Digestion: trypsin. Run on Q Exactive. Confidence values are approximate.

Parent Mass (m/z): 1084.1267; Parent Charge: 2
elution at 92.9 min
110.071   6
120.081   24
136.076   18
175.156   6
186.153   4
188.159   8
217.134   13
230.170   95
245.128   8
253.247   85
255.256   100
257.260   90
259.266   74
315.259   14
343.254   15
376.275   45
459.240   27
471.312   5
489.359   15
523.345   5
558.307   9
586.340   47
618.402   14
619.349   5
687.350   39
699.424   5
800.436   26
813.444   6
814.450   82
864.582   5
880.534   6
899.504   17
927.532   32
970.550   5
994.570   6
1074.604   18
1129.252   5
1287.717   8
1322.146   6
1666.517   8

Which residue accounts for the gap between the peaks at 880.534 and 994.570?
Taking the difference yields 114.036, in agreement with asparagine (N), residue mass 114.043.

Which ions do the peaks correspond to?
230.170  intact tag
814.450  b5+
586.340  b3+
376.275  y1+
927.532  b6+
120.081  imm(F)
136.076  imm(Y)
1074.604  b7+
489.359  y2+
343.254  b1+
618.402  y3+
315.259  a1+
1287.717  b9+
994.570  y6+
880.534  y5+
699.424  b4+
471.312  b2+

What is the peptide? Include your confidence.
[TMT6plex]-LQDLDIFVNYVEIK[TMT6plex]
Chance of being right: 99%

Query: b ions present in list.
b1, b2, b3, b4, b5, b6, b7 and b9.

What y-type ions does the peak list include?
y1, y2, y3, y5 and y6.

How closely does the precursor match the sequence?
Theoretical m/z = 1084.1244, thus error = +2.1 ppm.

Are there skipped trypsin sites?
None were missed.